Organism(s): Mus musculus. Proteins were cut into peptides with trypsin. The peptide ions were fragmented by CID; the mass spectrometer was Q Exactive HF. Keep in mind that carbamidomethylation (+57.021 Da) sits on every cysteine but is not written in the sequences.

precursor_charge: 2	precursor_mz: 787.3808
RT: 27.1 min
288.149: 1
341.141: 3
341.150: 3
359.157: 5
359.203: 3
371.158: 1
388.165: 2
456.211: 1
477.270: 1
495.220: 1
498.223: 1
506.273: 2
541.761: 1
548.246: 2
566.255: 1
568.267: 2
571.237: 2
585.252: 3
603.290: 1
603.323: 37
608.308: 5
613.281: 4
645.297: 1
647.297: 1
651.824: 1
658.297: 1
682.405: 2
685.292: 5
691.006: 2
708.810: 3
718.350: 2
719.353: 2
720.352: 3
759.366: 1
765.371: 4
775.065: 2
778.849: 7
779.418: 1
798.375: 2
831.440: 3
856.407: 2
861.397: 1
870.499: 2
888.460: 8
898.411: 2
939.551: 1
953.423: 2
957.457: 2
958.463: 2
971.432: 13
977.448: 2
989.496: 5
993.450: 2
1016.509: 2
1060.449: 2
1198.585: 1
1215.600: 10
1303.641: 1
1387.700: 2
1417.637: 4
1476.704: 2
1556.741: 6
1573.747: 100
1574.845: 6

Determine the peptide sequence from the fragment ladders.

With m/z 787.3808 and charge 2+, the precursor has a neutral mass of 1572.747 Da.

y-ion series, C-terminus onward, starting at 19.018 (water plus a proton):
y(n) 359.203: +340.185 = a gap of unknown composition
y(n) 506.273: +147.070 = F
y(n) 603.323: +97.050 = P
y(n) 718.350: +115.027 = D
y(n) 831.440: +113.090 = L/I
y(n) 888.460: +57.020 = G
y(n) 989.496: +101.036 = T
y(n) 1215.600: +226.104 = a gap that fits E + P (order open)
y(n) 1476.704: +261.104 = a gap that fits F + N (order open)
Final y -> MH+: 97.05 = P

Series: b; read from: N-terminus; start: a proton (1.007):
b(n) 359.157: +358.150 = a gap of unknown composition
b(n) 456.211: +97.054 = P
b(n) 585.252: +129.041 = E
b(n) 856.407: +271.155 = a gap of unknown composition
b(n) 971.432: +115.025 = D

These steps get as far as P[261.104 Da]PETGLDPF[340.185 Da], leaving the gaps open. L stands for leucine or isoleucine, which have the same mass.

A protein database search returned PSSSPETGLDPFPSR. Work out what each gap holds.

- SSS: calculated 261.096, observed 261.104
- PSR: calculated 340.186, observed 340.185
Peptide mass: 1572.742 Da (calculated).

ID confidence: 99%
Peaks accounted for:
  359.203 y3
  506.273 y4
  603.323 y5
  718.350 y6
  831.440 y7
  888.460 y8
  989.496 y9
  1215.600 y11
  608.308 y11^2
  651.824 y12^2
  1476.704 y14
  359.157 b4
  456.211 b5
  585.252 b6
  856.407 b9
  971.432 b10
  1198.585 y11-NH3
  341.141 b4-H2O
  953.423 b10-H2O
  1573.747 parent
  613.281 internal PETGLD